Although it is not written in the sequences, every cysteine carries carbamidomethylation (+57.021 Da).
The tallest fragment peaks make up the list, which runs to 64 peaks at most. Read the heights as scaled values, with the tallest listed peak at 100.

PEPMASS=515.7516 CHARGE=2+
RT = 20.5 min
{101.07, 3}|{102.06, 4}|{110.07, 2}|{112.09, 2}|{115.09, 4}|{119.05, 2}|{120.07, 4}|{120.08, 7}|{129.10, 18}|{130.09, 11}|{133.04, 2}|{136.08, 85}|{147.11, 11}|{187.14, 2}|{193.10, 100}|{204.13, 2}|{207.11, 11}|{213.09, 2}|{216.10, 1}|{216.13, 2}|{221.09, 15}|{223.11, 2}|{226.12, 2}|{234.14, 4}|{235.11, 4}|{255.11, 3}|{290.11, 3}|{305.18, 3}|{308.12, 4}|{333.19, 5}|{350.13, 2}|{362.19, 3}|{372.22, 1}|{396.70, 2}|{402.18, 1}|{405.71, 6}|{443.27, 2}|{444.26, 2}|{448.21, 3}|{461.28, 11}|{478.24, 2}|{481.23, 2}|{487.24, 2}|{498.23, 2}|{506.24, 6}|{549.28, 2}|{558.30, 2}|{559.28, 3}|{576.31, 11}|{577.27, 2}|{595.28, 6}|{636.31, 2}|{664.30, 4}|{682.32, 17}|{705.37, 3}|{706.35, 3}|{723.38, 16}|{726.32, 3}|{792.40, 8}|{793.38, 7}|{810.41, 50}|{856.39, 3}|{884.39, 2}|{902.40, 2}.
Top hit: GYSFDRASK
Probability: 99%
Mods: none; Molecular formula: C45H67N13O15; Monoisotopic mass: 1029.4880 Da; Precursor error: +0.7 ppm; Bond coverage: 8 of 8; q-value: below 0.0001; Precursor neutral mass: 1029.489 Da; Order taken from the database: none
Assigned peaks: imm R-NH3 at 112.09 | imm F at 120.08 | y1-H2O at 129.10 | y1-NH3 at 130.09 | imm Y at 136.08 | y1 at 147.11 | a2 at 193.10 | internal SF-CO at 207.11 | y2-H2O at 216.13 | b2 at 221.09 | y2 at 234.14 | internal SF at 235.11 | b3-H2O at 290.11 | y3 at 305.18 | b3 at 308.12 | internal SFD at 350.13 | y6^2+ at 362.19 | y7-H2O^2+ at 396.70 | y7^2+ at 405.71 | y4-H2O at 443.27 | y4-NH3 at 444.26 | y4 at 461.28 | y8-H2O^2+ at 478.24 | y8^2+ at 487.24 | internal SFDR at 506.24 | y5-H2O at 558.30 | y5-NH3 at 559.28 | y5 at 576.31 | y6-H2O at 705.37 | y6-NH3 at 706.35 | y6 at 723.38 | b6 at 726.32 | y7-H2O at 792.40 | y7-NH3 at 793.38 | y7 at 810.41 | a8 at 856.39 | b8 at 884.39

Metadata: The sample under study is from Mus musculus. Recorded for this sample: fraction: SAX fraction pH 11. Protein cleavage by trypsin. Precursor fragmentation: HCD.